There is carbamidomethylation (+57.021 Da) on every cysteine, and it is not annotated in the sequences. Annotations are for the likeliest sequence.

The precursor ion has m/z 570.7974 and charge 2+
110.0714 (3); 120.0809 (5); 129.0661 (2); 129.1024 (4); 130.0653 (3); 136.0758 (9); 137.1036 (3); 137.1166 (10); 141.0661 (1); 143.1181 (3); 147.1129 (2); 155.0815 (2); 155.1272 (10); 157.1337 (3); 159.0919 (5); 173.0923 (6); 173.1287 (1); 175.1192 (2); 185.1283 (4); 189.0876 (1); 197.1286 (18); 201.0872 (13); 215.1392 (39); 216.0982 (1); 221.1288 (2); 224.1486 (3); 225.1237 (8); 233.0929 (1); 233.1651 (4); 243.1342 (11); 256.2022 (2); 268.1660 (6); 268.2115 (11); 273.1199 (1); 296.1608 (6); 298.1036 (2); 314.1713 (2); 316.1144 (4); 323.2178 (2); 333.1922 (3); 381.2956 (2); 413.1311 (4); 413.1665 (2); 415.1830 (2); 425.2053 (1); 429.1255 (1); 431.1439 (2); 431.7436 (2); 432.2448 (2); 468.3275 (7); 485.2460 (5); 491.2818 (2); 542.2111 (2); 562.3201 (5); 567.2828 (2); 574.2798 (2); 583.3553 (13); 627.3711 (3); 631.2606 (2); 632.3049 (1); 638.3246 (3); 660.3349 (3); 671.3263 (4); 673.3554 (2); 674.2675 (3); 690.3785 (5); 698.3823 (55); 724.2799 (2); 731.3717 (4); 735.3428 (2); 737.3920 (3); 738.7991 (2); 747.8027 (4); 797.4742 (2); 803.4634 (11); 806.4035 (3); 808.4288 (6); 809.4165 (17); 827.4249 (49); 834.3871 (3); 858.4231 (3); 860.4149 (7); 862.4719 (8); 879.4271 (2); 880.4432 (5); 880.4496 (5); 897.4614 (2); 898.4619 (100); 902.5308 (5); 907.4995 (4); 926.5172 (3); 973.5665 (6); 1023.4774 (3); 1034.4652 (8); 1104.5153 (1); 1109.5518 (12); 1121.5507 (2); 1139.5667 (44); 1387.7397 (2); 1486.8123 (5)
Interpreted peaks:
  155.1272 y1
  268.2115 y2
  381.2956 y3
  468.3275 y4
  583.3553 y5
  698.3823 y6
  827.4249 y7
  898.4619 y8
  243.1342 b2
  314.1713 b3
  137.1166 y1-H2O
  809.4165 y7-H2O
  880.4496 y8-H2O
  225.1237 b2-H2O
  296.1608 b3-H2O
  425.2053 b4-H2O
  215.1392 a2
  157.1337 internal LA-CO
  173.0923 internal AE-CO
  185.1283 internal LA
  201.0872 internal AE
  298.1036 internal AED-H2O
  316.1144 internal AED
  431.1439 internal AEDD
Top candidate: ELAEDDSILK[Label:13C(6)15N(2)], very high, 99%
Modified residues: a heavy SILAC label on K10
Elemental formula: C42[13C]6H81N9[15N]2O20
Calculated monoisotopic mass: 1139.5801 Da
Bond coverage: 8 of 9
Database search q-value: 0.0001
Protein: ATP synthase F(0) complex subunit e, mitochondrial (ATP5ME, P56385)
Species: Homo sapiens
Measured neutral mass: 1139.580 Da

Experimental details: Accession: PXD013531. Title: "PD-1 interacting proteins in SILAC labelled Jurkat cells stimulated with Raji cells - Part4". The specimen is from Homo sapiens. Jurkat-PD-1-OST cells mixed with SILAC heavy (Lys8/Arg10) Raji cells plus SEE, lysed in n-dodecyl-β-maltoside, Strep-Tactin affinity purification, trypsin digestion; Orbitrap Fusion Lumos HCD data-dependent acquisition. Conditions of this sample: strain: Jurkat T cells with heavy-labelled Raji B cells; material: PD-1-OST affinity-purified complexes from cell lysate; extract: Strep-Tactin affinity purification. Proteolysis: trypsin. Spectra from Orbitrap Fusion Lumos. Charge deconvolution was applied to those fragments whose charge was readable.